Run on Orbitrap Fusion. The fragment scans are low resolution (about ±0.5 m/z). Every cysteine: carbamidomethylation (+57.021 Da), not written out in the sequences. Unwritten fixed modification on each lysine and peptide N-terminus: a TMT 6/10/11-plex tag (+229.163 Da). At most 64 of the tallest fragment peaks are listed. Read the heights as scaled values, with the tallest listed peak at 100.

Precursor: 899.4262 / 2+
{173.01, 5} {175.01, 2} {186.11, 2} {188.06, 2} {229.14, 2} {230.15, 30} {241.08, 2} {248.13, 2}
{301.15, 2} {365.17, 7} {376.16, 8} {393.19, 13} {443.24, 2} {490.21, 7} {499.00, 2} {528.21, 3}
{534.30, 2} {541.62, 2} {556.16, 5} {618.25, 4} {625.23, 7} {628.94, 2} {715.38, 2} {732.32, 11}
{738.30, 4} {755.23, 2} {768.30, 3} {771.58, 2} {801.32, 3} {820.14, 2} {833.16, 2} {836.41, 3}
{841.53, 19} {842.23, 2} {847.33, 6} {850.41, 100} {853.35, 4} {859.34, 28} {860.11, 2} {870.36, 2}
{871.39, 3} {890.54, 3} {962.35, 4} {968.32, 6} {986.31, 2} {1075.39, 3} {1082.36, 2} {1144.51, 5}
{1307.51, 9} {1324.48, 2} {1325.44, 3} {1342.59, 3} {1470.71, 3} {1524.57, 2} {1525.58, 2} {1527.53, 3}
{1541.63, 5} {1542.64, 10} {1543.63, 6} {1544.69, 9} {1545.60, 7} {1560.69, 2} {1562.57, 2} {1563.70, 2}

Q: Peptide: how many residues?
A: 10 residues long.

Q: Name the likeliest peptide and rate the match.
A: {"YYS(ph)IDDNQNK": "very strong, 99%"}

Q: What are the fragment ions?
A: 850.41 -> precursor-H3PO4(2+), 393.19 -> b1, 732.32 -> y4, 1307.51 -> y9-H3PO4, 376.16 -> y1, 625.23 -> b3-H3PO4, 490.21 -> y2, 365.17 -> a1, 847.33 -> y5, 968.32 -> b6-H3PO4, 1144.51 -> y8-H3PO4, 556.16 -> b2, 853.35 -> b5-H3PO4, 962.35 -> y6, 738.30 -> b4-H3PO4, 618.25 -> y3, 528.21 -> a2, 836.41 -> b4, 890.54 -> precursor-H2O(2+), 1075.39 -> y7, 1324.48 -> b9-H3PO4, 1082.36 -> b7-H3PO4

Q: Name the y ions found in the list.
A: y1, y2, y3, y4, y5, y6 and y7.

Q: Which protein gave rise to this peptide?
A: Nuclear receptor coactivator 7 (NCOA7, Q8NI08), residues 87 to 96.

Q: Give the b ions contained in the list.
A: b1, b2 and b4.

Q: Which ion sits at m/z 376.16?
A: The peak at m/z 376.16 comes from y1, that is, the last residue (K), charge 1+.